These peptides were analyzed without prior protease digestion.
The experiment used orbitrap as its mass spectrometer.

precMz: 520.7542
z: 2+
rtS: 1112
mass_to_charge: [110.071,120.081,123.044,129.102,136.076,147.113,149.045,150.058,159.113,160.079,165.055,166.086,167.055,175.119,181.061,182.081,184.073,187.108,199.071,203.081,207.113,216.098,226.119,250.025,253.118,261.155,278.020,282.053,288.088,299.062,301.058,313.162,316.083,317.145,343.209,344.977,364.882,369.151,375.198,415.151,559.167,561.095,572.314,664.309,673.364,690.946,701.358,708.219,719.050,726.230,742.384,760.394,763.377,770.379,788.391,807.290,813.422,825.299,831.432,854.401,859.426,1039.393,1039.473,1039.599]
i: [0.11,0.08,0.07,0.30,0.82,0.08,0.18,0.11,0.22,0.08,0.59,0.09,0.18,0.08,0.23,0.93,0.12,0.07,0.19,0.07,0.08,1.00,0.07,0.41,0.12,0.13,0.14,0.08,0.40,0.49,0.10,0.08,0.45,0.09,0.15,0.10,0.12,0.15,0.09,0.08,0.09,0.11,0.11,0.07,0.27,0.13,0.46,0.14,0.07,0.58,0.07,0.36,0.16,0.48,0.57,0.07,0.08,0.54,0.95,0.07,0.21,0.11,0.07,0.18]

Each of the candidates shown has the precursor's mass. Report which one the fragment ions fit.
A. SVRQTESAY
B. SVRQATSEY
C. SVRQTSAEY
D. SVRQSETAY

(A)
Matching the b and y ions to the spectrum gives 9 for A, 5 for B, 6 for C and 7 for D.

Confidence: 99%
Peaks accounted for: a8 831.432, y1 182.081, immonium Y 136.076, b7 788.391, b7-H2O 770.379, b6 701.358, a7 760.394, a6 673.364, a2 159.113, b8 859.426, b3 343.209, y2 253.118, b5 572.314, y7 854.401, b2 187.108